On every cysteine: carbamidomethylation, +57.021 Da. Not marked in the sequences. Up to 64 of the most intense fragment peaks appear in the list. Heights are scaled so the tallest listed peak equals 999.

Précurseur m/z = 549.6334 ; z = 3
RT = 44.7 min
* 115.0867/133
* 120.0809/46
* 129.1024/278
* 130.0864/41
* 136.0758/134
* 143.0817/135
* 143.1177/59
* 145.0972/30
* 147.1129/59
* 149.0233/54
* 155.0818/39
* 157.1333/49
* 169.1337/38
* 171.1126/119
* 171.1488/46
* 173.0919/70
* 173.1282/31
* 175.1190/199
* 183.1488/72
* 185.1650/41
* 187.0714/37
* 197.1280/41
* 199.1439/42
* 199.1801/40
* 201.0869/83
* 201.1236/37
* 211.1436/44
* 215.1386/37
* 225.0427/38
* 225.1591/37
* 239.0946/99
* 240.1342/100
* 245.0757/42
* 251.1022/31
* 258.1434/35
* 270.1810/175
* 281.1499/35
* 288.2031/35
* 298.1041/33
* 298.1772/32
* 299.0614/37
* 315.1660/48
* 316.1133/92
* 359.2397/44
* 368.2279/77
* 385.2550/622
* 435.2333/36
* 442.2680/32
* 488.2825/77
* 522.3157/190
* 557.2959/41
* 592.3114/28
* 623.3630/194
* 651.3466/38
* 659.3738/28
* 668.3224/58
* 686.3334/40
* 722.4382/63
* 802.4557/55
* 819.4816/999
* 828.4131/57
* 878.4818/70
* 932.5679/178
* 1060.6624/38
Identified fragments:
ion	m/z
y7+	819.4816
y3+	385.2550
y1+	175.1190
y5+	623.3630
y4+	522.3157
y8+	932.5679
b2+	143.0817
a2+	115.0867
internal EK-H2O	240.1342
internal AED	316.1133
internal AE	201.0869
y3-NH3+	368.2279
internal LP-CO	183.1488
internal AE-CO	173.0919
y6+	722.4382
b8+	828.4131
y7-NH3+	802.4557
internal LP	211.1436
internal ED	245.0757
internal PV	197.1280
y9+	1060.6624
internal PV-CO	169.1337
internal DA	187.0714
internal VT	201.1236
internal PVTH	435.2333
internal EK	258.1434
y2+	288.2031
internal AED-H2O	298.1041
internal AEKL	442.2680
internal PVT	298.1772
internal VT-CO	173.1282
Top hit: AAEDAEKLPVTHPIR
P(correct): 99%
Other contenders: nothing close
Molecular formula: C72H119N21O23 | Monoisotopic mass: 1645.8788 Da | Error: -0.2 ppm | Observed mass: 1645.878 Da

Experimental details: Organism(s): Schistosoma mansoni. Digestion protease: trypsin.